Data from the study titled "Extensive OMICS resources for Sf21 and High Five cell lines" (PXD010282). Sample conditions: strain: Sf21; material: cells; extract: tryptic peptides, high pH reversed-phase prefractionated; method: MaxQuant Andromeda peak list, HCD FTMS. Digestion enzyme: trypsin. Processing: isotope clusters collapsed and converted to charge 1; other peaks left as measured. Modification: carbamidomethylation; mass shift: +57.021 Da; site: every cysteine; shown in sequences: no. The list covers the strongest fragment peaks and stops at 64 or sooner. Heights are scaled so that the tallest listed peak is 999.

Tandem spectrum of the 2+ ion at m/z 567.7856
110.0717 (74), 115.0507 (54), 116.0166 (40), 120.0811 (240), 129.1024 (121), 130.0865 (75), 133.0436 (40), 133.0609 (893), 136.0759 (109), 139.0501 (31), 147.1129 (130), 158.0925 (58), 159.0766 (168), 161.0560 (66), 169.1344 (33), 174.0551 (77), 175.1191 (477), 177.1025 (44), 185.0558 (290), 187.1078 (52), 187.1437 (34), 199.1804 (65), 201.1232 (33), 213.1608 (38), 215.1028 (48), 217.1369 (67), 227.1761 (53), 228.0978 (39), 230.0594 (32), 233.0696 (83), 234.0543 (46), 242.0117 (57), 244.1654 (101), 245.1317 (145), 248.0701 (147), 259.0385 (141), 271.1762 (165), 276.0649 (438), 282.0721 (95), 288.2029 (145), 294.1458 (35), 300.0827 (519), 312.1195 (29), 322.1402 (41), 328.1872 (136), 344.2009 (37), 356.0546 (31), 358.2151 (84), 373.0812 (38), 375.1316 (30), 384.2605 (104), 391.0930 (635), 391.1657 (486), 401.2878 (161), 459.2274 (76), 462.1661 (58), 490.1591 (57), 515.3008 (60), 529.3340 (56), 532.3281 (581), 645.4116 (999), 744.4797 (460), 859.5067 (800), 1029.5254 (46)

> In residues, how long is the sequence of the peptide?
A total of 9 residues.

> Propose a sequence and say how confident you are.
- DCDVIMLLR (confident)

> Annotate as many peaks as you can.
{"133.0436": "C(cam) immonium", "158.0925": "y1-NH3", "175.1191": "y1", "187.1078": "DV-CO internal", "199.1804": "LL-CO internal", "213.1608": "VI internal", "215.1028": "DV internal", "217.1369": "IM-CO internal", "227.1761": "LL internal", "245.1317": "IM internal", "248.0701": "a2", "271.1762": "y2-NH3", "276.0649": "b2", "288.2029": "y2", "328.1872": "DVI internal", "344.2009": "VIM internal", "358.2151": "IML internal", "373.0812": "b3-H2O", "375.1316": "CDV internal", "384.2605": "y3-NH3", "391.0930": "b3", "401.2878": "y3", "459.2274": "DVIM internal", "462.1661": "a4", "490.1591": "b4", "515.3008": "y4-NH3", "532.3281": "y4", "645.4116": "y5", "744.4797": "y6", "859.5067": "y7"}

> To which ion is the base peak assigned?
The signal at m/z 645.4116 is annotated y5: the last 5 residues (IMLLR), charge 1+.

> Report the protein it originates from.
SFRICE_011556 (SFRICE_011556, A0A2H1VC32, Spodoptera frugiperda), residues 158 to 166 (other genes whose proteins hold it: 1).